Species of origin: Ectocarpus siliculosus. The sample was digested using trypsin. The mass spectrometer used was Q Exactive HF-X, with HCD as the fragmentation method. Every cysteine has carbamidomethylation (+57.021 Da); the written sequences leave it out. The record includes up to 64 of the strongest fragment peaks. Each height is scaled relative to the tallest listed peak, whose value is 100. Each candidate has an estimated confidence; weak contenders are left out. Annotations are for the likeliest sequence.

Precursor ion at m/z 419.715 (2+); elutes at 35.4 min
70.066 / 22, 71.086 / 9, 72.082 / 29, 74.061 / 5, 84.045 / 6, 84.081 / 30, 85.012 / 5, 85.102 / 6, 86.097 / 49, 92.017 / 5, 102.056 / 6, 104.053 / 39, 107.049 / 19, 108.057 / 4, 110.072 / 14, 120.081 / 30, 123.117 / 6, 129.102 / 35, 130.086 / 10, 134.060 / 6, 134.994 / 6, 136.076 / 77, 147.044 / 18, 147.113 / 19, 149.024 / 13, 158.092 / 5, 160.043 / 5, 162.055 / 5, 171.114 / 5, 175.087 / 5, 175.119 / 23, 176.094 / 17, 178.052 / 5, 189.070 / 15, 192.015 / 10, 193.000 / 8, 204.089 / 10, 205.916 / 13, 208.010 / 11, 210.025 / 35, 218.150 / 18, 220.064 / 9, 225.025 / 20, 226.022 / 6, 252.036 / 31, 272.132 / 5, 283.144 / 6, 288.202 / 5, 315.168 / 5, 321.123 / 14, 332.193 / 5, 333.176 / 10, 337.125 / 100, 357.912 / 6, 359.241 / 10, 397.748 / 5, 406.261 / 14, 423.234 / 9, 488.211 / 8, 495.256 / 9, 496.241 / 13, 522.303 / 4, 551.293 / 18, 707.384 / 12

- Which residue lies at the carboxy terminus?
  That is arginine (R).

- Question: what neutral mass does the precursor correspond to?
  Mass (neutral) 837.415 Da, computed as (m/z − 1.00728) × 2.

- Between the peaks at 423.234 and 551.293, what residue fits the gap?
  The difference is 128.059, which corresponds to glutamine (Q), residue mass 128.059.

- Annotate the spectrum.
  - imm M, 104.053
- imm F, 120.081
- imm V, 72.082
- y1, 175.119
- y4, 551.293
- b2, 189.070
- y6, 707.384
- y3, 423.234
- imm Q-NH3, 84.045
- imm T, 74.061
- y1-NH3, 158.092

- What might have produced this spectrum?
  MGVQTFR
Assignment confidence: near certain, 98%

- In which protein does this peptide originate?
  Coatomer subunit alpha (CPC23, D8LL95), residues 285 to 291.